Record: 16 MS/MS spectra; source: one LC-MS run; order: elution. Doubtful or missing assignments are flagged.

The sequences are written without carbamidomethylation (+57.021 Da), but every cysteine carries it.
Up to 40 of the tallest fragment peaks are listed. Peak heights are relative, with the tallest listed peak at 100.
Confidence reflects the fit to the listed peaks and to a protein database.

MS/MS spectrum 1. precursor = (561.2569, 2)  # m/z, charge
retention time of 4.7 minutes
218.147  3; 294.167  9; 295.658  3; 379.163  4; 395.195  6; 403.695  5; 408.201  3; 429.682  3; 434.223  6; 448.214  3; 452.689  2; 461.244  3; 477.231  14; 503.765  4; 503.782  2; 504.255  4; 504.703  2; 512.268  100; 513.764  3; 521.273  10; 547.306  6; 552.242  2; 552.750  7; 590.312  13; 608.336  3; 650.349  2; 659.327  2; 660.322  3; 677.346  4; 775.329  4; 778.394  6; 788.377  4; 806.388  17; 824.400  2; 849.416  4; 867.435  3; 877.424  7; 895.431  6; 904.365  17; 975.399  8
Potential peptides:
* RHNS[Phospho]ISEAK (near certain)
Modified residues: phosphorylation on S4 | Monoisotopic mass: 1120.5026 Da | Precursor error: -3.0 ppm | Taxon: Homo sapiens
Annotation: 218.147 (y2 +AK); 434.223 (y4 +SE); 547.306 (y5 +I); 294.167 (b2 +RH); 775.329 (b6); 904.365 (b7 +E); 452.689 (b7^2); 975.399 (b8 +A); 867.435 (y8-98); 477.231 (b4-98); 590.312 (b5-98); 295.658 (b5-98^2); 677.346 (b6-98); 379.163 (b6-18^2); 806.388 (b7-98); 403.695 (b7-98^2); 877.424 (b8-98); 512.268 (parent-98^2); 552.750 (parent-17^2)

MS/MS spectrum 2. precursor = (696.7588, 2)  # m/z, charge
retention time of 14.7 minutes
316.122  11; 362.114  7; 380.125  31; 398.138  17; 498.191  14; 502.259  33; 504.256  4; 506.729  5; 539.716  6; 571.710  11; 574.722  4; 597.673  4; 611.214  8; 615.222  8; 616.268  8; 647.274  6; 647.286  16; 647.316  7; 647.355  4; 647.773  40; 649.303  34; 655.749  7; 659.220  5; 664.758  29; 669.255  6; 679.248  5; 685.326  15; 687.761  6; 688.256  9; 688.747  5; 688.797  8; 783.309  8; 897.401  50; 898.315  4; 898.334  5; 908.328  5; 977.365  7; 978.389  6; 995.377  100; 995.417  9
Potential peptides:
* YSM[Oxidation]PDNS[Phospho]PETR (near certain)
Modified residues: oxidation on M3 and phosphorylation on S7 | Monoisotopic mass: 1391.5065 Da | Precursor error: -2.5 ppm | Taxon: Homo sapiens
Annotation: 502.259 (y4); 669.255 (y5 +S[Phospho]); 783.309 (y6 +N); 898.334 (y7 +D); 995.377 (y8 +P); 498.191 (y8^2); 571.710 (y9^2 +M[Oxidation]); 615.222 (y10^2 +S); 398.138 (b3 +YSM[Oxidation]); 685.326 (y6-98); 897.401 (y8-98); 977.365 (y8-18); 380.125 (b3-18); 647.773 (parent-98^2); 664.758 (parent-64^2); 687.761 (parent-18^2); 688.256 (parent-17^2)

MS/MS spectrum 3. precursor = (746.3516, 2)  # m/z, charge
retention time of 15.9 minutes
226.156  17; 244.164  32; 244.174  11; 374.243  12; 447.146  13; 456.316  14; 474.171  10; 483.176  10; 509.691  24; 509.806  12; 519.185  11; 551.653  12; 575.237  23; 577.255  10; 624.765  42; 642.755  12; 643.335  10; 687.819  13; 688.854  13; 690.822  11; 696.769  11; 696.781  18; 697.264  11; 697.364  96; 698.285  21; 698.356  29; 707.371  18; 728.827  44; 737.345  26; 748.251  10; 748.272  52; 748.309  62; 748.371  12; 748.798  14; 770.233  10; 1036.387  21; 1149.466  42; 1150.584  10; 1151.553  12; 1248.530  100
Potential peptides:
* HRNS[Phospho]SSESAIVPK (long shot)
* HRNSS[Phospho]SESAIVPK (long shot)
* HRNSSS[Phospho]ESAIVPK (long shot)
The doubt is over which residue is modified.
Taxon: Homo sapiens
Annotation (first sequence): 244.164 (y2 +PK); 456.316 (y4 +IV); 483.176 (b8^2); 1036.387 (b9 +A); 1149.466 (b10 +I); 575.237 (b10^2); 1248.530 (b11 +V); 624.765 (b11^2); 226.156 (y2-18); 474.171 (b8-18^2); 509.691 (b9-18^2); 697.364 (parent-98^2); 737.345 (parent-18^2)

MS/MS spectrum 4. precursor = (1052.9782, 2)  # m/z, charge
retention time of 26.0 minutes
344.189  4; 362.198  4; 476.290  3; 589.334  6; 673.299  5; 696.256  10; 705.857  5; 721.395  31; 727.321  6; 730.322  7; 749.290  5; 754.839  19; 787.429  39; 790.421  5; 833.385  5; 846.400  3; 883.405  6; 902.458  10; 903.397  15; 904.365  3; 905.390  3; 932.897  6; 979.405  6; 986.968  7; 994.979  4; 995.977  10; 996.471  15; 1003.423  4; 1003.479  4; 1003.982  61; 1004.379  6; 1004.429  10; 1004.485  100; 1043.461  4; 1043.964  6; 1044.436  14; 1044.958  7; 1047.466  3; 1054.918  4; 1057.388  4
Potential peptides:
* LQTAS[Phospho]DESYKDPTNIQSK (toss-up)
* LQT[Phospho]ASDESYKDPTNIQSK (long shot)
* LQTASDES[Phospho]YKDPTNIQSK (long shot)
The doubt is over which residue is modified.
Taxon: Homo sapiens
Annotation (first sequence): 362.198 (y3 +QSK); 589.334 (y5 +NI); 787.429 (y7 +PT); 902.458 (y8 +D); 696.256 (b6); 344.189 (y3-18); 883.405 (y16-98^2); 727.321 (b7-98); 1057.388 (b9-18); 1003.982 (parent-98^2); 1043.964 (parent-18^2); 1004.485 (parent-98^2 iso1)

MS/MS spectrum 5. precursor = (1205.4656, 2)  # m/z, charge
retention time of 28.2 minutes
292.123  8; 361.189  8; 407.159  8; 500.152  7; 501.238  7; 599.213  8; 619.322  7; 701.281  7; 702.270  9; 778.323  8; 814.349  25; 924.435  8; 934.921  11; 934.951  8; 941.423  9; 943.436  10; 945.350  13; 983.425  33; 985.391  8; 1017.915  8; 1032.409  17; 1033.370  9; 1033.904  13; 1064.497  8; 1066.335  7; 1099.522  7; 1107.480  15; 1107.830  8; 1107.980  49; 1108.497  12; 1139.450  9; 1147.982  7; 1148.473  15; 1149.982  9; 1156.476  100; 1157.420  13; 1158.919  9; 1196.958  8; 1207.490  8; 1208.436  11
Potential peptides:
* SSGDPEQIKEDS[Phospho]LSEES[Phospho]ADAR (toss-up)
* SSGDPEQIKEDSLS[Phospho]EES[Phospho]ADAR (long shot)
The doubt is over which residue is modified.
Taxon: Homo sapiens
Annotation (first sequence): 361.189 (y3 +DAR); 599.213 (y5 +S[Phospho]A); 1032.409 (y17^2); 701.281 (b7); 814.349 (b8 +I); 501.238 (y5-98); 983.425 (y17-98^2); 924.435 (b9-18); 1033.904 (b19-98^2); 1156.476 (parent-98^2); 1196.958 (parent-17^2)

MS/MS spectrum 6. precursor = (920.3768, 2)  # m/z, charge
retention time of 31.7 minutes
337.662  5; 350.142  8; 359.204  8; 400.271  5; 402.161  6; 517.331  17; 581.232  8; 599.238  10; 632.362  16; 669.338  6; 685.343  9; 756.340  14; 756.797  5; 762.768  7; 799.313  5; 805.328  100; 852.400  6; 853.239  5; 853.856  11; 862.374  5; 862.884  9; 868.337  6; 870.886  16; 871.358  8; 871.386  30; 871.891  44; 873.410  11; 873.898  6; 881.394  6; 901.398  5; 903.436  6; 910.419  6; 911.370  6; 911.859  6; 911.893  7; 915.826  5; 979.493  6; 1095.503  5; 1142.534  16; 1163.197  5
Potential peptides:
* TEPHDS[Phospho]DCSVDLGISK (toss-up)
* TEPHDSDCS[Phospho]VDLGISK (long shot)
The doubt is over which residue is modified.
Taxon: Homo sapiens
Annotation (first sequence): 517.331 (y5); 632.362 (y6 +D); 756.797 (y13^2); 805.328 (y14^2 +P); 756.340 (y14-98^2); 871.386 (parent-98^2); 911.370 (parent-18^2); 911.859 (parent-17^2); 871.891 (parent-98^2 iso1)

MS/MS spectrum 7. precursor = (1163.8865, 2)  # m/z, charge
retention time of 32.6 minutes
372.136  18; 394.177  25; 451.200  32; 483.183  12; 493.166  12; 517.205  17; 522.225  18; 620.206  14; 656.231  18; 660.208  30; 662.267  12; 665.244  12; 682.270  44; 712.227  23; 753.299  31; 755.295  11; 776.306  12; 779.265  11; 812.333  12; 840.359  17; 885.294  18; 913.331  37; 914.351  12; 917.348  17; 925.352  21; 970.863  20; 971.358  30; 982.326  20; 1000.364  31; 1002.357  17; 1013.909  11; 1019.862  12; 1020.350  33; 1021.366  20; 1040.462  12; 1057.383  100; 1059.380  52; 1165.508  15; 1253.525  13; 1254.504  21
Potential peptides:
* [Acetyl]-MDPNCSCS[Phospho]PVGSCACAGSCK (very likely)
* [Acetyl]-MDPNCS[Phospho]CSPVGSCACAGSCK (long shot)
The doubt is over which residue is modified.
Modified residues: acetylation on the N-terminus and phosphorylation on S8 | Monoisotopic mass: 2325.7652 Da | Precursor error: -2.9 ppm | Taxon: Homo sapiens
Annotation (first sequence): 394.177 (y3 +SCK); 451.200 (y4 +G); 522.225 (y5 +A); 682.270 (y6 +C); 753.299 (y7 +A); 913.331 (y8 +C); 1000.364 (y9 +S); 1057.383 (y10 +G); 1253.525 (y12 +PV); 1019.862 (y18^2); 660.208 (b5); 665.244 (y6-17); 970.863 (y18-98^2); 372.136 (internal-PNC); 971.358 (y18-98^2 iso1)

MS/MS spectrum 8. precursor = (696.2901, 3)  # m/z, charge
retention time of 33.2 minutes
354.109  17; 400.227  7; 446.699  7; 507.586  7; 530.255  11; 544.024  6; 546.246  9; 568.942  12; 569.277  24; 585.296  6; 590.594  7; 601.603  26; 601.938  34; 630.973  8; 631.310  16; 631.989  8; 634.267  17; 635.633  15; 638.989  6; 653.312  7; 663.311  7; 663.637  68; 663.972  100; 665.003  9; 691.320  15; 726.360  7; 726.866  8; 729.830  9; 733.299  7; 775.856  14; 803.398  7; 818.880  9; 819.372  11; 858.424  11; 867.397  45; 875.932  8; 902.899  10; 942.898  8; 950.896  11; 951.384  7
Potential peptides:
* SVS[Phospho]PSPS[Phospho]VLSEGRDEPQR (toss-up)
* SVS[Phospho]PSPSVLS[Phospho]EGRDEPQR (long shot)
* SVS[Phospho]PS[Phospho]PSVLSEGRDEPQR (long shot)
The doubt is over which residue is modified.
Taxon: Homo sapiens
Annotation (first sequence): 400.227 (y3 +PQR); 818.880 (y14^2); 867.397 (y15^2 +P); 950.896 (y16^2 +S[Phospho]); 634.267 (y16^3); 354.109 (b3 +SVS[Phospho]); 726.360 (y13-98^2); 663.637 (parent-98^3); 663.972 (parent-98^3 iso1); 726.866 (y13-98^2 iso1)

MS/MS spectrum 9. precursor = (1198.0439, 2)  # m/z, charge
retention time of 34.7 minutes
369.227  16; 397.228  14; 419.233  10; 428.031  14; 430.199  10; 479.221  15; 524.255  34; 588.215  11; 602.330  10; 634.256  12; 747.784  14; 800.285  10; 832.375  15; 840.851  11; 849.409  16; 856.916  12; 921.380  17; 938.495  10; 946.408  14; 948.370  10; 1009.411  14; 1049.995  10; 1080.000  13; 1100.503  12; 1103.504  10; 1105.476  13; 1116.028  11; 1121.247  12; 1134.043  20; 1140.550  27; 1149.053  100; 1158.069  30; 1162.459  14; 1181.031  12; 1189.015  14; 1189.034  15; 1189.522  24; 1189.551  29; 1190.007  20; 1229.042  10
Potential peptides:
* RPGGSS[Phospho]PLNAVPCEGPPGSEPPR (toss-up)
* RPGGS[Phospho]SPLNAVPCEGPPGSEPPR (long shot)
The doubt is over which residue is modified.
Annotation (first sequence): 369.227 (y3 +PPR); 832.375 (b8); 946.408 (b9 +N); 524.255 (b6-98); 856.916 (b18-98^2); 1149.053 (parent-98^2); 1189.034 (parent-18^2); 1189.522 (parent-17^2)

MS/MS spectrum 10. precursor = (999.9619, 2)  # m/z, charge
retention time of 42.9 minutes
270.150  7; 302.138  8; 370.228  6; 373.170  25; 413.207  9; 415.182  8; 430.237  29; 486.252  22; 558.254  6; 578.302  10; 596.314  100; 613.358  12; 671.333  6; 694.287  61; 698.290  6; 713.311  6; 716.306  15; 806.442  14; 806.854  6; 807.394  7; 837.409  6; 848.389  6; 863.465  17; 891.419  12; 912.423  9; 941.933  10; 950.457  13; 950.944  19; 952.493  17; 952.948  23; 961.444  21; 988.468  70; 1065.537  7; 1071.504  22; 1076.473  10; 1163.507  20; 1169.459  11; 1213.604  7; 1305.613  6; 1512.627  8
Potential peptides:
* ISSVSSQFSDGPIPS[Phospho]PSAR (very likely)
Modified residues: phosphorylation on S15 | Monoisotopic mass: 1997.9096 Da | Precursor error: -0.2 ppm | Taxon: Homo sapiens
Annotation: 430.237 (y4); 694.287 (y6 +PS[Phospho]); 961.444 (y9 +GPI); 1076.473 (y10 +D); 1163.507 (y11 +S); 806.854 (y15^2); 1305.613 (b13); 413.207 (y4-17); 596.314 (y6-98); 806.442 (y8-98); 863.465 (y9-98); 1065.537 (y11-98); 807.394 (y16-98^2); 671.333 (b7-18)

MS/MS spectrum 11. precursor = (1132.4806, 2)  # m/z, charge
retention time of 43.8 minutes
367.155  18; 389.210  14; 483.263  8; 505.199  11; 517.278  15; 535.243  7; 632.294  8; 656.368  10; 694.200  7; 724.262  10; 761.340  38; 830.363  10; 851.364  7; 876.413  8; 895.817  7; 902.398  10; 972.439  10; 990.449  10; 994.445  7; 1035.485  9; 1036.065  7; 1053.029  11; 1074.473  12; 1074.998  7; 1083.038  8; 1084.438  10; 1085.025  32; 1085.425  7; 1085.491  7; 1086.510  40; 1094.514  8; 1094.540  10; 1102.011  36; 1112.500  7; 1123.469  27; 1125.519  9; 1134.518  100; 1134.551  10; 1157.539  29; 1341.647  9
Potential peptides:
* RPQTPT[Phospho]PSEQDADPGPAS[Phospho]PR (long shot)
* RPQT[Phospho]PTPSEQDADPGPAS[Phospho]PR (long shot)
* RPQTPTPS[Phospho]EQDADPGPAS[Phospho]PR (long shot)
* PAY[Phospho]SPASWSSRSAVDLSCSR (long shot)
Annotation (first sequence): 483.263 (b4); 761.340 (b6 +PT[Phospho]); 1074.473 (b9 +PSE); 1123.469 (parent-18^2)

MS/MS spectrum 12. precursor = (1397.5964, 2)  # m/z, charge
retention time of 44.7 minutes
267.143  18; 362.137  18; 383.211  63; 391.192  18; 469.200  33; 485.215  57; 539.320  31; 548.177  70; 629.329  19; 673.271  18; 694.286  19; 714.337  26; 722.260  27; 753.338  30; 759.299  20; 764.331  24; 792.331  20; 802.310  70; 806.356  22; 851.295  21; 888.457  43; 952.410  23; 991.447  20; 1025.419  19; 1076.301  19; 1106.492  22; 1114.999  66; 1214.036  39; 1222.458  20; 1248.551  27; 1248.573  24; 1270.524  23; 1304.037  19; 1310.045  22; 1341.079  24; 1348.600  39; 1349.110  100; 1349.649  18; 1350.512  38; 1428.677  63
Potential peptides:
* AES[Phospho]PTPGMAQGMEPGAGQEGAMFVHAR (likely)
* AESPT[Phospho]PGMAQGMEPGAGQEGAMFVHAR (long shot)
The doubt is over which residue is modified.
Taxon: Homo sapiens
Annotation (first sequence): 383.211 (y3 +HAR); 888.457 (y8); 714.337 (y14^2); 1114.999 (y22^2); 1214.036 (y24^2 +PT); 851.295 (b8); 1106.492 (y22-17^2); 1248.573 (y25-98^2); 548.177 (b5-18); 753.338 (b8-98); 952.410 (b10-98); 1348.600 (parent-98^2); 485.215 (internal-PGMAQ); 1349.110 (parent-98^2 iso1)

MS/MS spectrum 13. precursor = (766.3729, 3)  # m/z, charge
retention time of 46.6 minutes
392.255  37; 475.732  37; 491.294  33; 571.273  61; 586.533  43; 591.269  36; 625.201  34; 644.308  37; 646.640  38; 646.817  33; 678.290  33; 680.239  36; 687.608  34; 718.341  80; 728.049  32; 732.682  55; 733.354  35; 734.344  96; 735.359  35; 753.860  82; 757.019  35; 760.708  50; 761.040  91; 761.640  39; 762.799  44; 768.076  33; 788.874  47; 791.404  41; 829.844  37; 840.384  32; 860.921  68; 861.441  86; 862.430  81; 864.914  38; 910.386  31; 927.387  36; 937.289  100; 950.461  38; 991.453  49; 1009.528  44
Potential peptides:
* RPRSPPSS[Phospho]PVFFASPSPTFR (long shot)
* RPRS[Phospho]PPSSPVFFASPSPTFR (long shot)
* RPRSPPS[Phospho]SPVFFASPSPTFR (long shot)
The doubt is over which residue is modified.
Annotation (first sequence): 791.404 (y7); 862.430 (y8 +A); 571.273 (b10^2); 718.341 (b12^2 +FF); 753.860 (b13^2 +A); 392.255 (b3-18); 788.874 (b14-17^2); 760.708 (parent-17^3); 761.040 (parent-17^3 iso1)

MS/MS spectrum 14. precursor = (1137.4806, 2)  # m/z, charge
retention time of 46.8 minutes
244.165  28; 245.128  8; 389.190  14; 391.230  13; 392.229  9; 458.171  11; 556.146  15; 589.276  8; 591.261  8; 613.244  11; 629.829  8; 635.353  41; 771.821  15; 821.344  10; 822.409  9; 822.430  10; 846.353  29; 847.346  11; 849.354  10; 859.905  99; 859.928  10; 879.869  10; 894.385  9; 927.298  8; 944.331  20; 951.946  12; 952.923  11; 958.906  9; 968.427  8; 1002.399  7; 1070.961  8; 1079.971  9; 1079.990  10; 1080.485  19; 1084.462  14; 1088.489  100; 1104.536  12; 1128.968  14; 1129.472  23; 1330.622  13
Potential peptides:
* CLS[Phospho]DPGPHPEPGEGEPFFPK (very likely)
Modified residues: phosphorylation on S3 | Monoisotopic mass: 2272.9500 Da | Precursor error: -1.5 ppm | Taxon: Homo sapiens
Annotation: 244.165 (y2 +PK); 391.230 (y3 +F); 635.353 (y5 +PF); 1104.536 (y10); 1330.622 (y12 +PE); 859.905 (y16^2); 556.146 (b4); 944.331 (b8); 951.946 (y18-98^2); 458.171 (b4-98); 846.353 (b8-98); 1088.489 (parent-98^2); 1128.968 (parent-17^2); 245.128 (internal-PF); 389.190 (internal-PGPH); 1129.472 (parent-17^2 iso1)

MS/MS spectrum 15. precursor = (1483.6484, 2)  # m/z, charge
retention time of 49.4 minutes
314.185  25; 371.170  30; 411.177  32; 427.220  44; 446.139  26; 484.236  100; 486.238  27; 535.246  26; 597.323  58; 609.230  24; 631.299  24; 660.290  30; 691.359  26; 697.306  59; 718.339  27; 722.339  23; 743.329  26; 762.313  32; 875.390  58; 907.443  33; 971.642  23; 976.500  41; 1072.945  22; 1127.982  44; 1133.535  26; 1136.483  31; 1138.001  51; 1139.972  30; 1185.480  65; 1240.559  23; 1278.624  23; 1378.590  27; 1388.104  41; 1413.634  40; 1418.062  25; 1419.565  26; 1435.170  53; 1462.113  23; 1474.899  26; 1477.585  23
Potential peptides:
* LWTSASDQQMTEFSNPS[Phospho]PSTSISAEGK (toss-up)
Annotation: 691.359 (y7); 976.500 (y10 +PST); 1240.559 (y12 +PS[Phospho]); 1378.590 (b12); 743.329 (b7-18)

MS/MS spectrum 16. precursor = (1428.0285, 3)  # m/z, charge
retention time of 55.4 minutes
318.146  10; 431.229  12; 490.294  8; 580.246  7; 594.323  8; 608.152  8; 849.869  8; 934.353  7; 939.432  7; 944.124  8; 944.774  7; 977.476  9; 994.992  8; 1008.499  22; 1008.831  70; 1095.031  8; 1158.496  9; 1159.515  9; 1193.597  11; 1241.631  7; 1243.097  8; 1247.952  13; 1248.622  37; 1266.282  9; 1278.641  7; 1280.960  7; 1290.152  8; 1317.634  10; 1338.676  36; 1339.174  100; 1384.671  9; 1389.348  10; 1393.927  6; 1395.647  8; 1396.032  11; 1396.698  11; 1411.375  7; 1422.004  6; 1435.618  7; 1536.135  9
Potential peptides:
* TFSIPQDSDSATENIPPPPVSNLEVNQERS[Phospho]PQPAAVLTR (long shot)
* TFSIPQDSDSATENIPPPPVSNLEVNQERSPQPAAVLT[Phospho]R (long shot)
* TFSIPQDSDSATENIPPPPVS[Phospho]NLEVNQERSPQPAAVLTR (long shot)
The doubt is over which residue is modified.
Annotation (first sequence): 1095.031 (y19^2); 1241.631 (y22^2 +PPV); 1290.152 (y23^2 +P); 1338.676 (y24^2 +P); 318.146 (b3-18); 431.229 (b4-18); 1422.004 (parent-18^3); 1339.174 (y24^2 iso1)

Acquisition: Derived from Homo sapiens. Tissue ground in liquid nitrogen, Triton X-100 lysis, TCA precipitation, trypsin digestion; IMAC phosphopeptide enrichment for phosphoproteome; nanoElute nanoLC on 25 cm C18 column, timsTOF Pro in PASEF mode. Digestion enzyme: trypsin.